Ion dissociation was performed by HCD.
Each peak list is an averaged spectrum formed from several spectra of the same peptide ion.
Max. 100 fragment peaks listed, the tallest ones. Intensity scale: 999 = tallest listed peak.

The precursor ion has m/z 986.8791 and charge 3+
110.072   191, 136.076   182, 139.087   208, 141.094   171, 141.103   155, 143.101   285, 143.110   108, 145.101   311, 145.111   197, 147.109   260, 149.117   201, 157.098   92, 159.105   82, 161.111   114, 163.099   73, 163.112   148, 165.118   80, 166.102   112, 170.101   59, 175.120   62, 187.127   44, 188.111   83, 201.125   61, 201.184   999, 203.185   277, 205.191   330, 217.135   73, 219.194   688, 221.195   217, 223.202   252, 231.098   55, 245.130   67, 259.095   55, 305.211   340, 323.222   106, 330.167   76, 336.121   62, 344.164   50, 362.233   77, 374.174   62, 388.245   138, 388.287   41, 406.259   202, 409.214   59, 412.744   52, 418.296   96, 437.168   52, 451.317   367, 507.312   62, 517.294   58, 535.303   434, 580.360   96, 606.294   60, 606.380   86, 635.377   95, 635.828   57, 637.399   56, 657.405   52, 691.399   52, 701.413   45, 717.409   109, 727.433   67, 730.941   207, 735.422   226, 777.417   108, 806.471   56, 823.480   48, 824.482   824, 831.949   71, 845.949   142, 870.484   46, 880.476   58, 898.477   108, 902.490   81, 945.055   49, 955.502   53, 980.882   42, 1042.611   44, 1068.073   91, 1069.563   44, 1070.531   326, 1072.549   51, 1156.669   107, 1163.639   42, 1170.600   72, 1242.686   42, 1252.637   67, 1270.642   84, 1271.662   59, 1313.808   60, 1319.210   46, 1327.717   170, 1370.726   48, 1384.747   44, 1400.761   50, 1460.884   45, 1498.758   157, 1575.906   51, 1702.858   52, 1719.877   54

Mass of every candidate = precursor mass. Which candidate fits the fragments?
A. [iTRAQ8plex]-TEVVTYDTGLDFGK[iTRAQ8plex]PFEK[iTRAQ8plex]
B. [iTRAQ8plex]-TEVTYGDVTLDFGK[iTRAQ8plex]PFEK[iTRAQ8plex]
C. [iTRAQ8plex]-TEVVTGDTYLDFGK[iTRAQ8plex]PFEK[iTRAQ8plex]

The answer is B. b and y ions that find a matching peak: 16 for A, 21 for B and 16 for C.

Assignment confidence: firm, 99%
Labelled peaks: {"136.076": "imm Y", "305.211": "tag ion", "330.167": "internal EVT", "336.121": "internal YGD", "374.174": "internal PFE", "406.259": "b1", "412.744": "y4^2", "437.168": "internal TYGD", "451.317": "y1", "507.312": "a2", "517.294": "b2-H2O", "535.303": "b2", "580.360": "y2", "606.380": "a3", "637.399": "internal FGK[iTRAQ8plex]", "657.405": "y6^2", "717.409": "b4-H2O", "727.433": "y3", "730.941": "y7^2", "735.422": "b4", "806.471": "y4-H2O", "824.482": "y4", "870.484": "a5", "880.476": "b5-H2O", "898.477": "b5", "945.055": "y11^2", "955.502": "b6", "980.882": "precursor-H2O^3", "1068.073": "b14^2", "1070.531": "b7", "1252.637": "b9-H2O", "1270.642": "b9", "1271.662": "b9+i", "1313.808": "y6", "1460.884": "y7", "1498.758": "b11", "1575.906": "y8", "1702.858": "b13"}